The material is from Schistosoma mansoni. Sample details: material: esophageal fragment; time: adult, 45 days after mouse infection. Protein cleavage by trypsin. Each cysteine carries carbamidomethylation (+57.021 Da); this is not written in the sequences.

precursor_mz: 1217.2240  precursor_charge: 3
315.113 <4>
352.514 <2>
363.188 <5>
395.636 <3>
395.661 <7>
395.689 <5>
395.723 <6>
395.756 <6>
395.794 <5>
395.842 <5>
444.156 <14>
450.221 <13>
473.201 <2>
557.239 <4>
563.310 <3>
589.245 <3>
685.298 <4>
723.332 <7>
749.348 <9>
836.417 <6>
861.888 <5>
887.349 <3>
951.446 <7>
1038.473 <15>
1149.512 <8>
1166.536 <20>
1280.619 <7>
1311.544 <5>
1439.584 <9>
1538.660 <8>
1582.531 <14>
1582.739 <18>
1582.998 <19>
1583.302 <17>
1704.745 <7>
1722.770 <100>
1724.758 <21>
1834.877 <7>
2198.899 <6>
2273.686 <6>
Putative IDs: {"NKDDYLSNSDSAEVIYLPGCEIQSDLCISSEK": "90%"}
PTMs: only the fixed ones
Formula: C153H241N39O60S2
Explained intensity: 60%
Protein's organism: Schistosoma mansoni
Order taken from the database: N1-D4, Y5-L6, S7-E13, I15-L17, P18-I22, S30-K32
Ion assignments: 363.188 -> y3, 450.221 -> y4, 563.310 -> y5, 723.332 -> y6, 836.417 -> y7, 951.446 -> y8, 1038.473 -> y9, 1166.536 -> y10, 1722.770 -> y15, 861.888 -> y15 2+, 473.201 -> b4, 749.348 -> b6, 1439.584 -> b13, 1538.660 -> b14, 1149.512 -> y10-NH3, 1704.745 -> y15-H2O, 315.113 -> int(PGC), 444.156 -> int(PGCE), 557.239 -> int(PGCEI), 685.298 -> int(PGCEIQ)